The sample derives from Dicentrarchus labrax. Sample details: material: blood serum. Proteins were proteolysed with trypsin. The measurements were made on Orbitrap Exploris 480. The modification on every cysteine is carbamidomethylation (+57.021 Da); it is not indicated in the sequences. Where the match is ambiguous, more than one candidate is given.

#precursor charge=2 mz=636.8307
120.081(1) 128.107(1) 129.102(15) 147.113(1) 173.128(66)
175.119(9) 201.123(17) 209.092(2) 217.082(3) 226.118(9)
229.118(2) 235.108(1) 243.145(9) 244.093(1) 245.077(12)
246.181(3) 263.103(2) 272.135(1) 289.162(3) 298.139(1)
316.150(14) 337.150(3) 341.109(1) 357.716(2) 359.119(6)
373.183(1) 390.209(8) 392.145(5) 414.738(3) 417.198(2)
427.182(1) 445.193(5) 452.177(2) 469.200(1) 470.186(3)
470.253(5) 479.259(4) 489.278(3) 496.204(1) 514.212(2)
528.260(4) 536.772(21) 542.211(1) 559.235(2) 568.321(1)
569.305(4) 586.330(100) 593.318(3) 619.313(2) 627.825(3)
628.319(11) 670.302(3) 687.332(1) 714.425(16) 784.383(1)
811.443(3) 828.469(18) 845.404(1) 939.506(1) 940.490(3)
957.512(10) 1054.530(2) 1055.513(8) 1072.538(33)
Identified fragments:
175.119 y1 +R
289.162 y2 +N
390.209 y3 +T
489.278 y4 +V
586.330 y5 +P
714.425 y6 +K
357.716 y6^2
828.469 y7 +N
414.738 y7^2
957.512 y8 +E
479.259 y8^2
1072.538 y9 +D
536.772 y9^2
593.318 y10^2 +I
201.123 b2 +SI
316.150 b3 +D
445.193 b4 +E
559.235 b5 +N
687.332 b6 +K
784.383 b7 +P
272.135 y2-NH3
373.183 y3-NH3
568.321 y5-H2O
569.305 y5-NH3
811.443 y7-NH3
939.506 y8-H2O
940.490 y8-NH3
470.253 y8-H2O^2
1054.530 y9-H2O
1055.513 y9-NH3
528.260 y9-NH3^2
298.139 b3-H2O
427.182 b4-H2O
542.211 b5-NH3
670.302 b6-NH3
173.128 a2
417.198 a4
627.825 p-H2O^2
628.319 p-NH3^2
217.082 int(DE-CO)
229.118 int(ID)
243.145 int(NK)
244.093 int(EN)
245.077 int(DE)
341.109 int(DEN-H2O)
359.119 int(DEN)
Possible identities:
1) SIDENKPVTNR [secure, 99%]
Modifications: none
Backbone bonds with an ion: 10 of 10
Protein match: Integrin beta (LOC127368572, A0A8P4KA38)
Residues the ladder does not order: none